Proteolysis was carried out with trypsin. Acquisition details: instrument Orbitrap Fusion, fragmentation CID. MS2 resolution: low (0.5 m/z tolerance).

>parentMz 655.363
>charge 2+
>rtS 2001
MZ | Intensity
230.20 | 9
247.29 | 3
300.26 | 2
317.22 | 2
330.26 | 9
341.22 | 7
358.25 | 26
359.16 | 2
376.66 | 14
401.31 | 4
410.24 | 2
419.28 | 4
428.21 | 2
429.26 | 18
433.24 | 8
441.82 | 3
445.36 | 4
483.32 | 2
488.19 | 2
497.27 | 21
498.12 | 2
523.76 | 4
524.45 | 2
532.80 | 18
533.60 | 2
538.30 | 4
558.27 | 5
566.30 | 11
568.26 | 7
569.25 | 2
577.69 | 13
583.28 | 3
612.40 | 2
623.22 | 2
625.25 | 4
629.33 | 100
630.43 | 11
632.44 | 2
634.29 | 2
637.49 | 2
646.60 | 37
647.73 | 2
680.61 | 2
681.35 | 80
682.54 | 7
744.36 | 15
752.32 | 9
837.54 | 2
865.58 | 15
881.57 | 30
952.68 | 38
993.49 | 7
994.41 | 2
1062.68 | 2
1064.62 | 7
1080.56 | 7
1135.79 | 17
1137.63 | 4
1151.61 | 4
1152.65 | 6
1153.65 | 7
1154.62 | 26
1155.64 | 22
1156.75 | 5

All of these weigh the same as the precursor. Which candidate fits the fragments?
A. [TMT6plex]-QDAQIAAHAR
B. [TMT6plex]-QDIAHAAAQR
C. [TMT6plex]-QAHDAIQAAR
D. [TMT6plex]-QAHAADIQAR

Select C ([TMT6plex]-QAHDAIQAAR).

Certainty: very high
What each peak is: 317.22 [y3], 445.36 [y4], 558.27 [y5], 629.33 [y6], 744.36 [y7], 881.57 [y8], 952.68 [y9], 358.25 [b1], 429.26 [b2], 566.30 [b3], 681.35 [b4], 752.32 [b5], 376.66 [b5^2], 865.58 [b6], 993.49 [b7], 497.27 [b7^2], 1064.62 [b8], 532.80 [b8^2], 1135.79 [b9], 568.26 [b9^2], 428.21 [y4-NH3], 330.26 [a1], 401.31 [a2], 538.30 [a3], 837.54 [a6], 646.60 [p-H2O^2], 359.16 [b1+i], 630.43 [y6+i], 682.54 [b4+i], 994.41 [b7+i]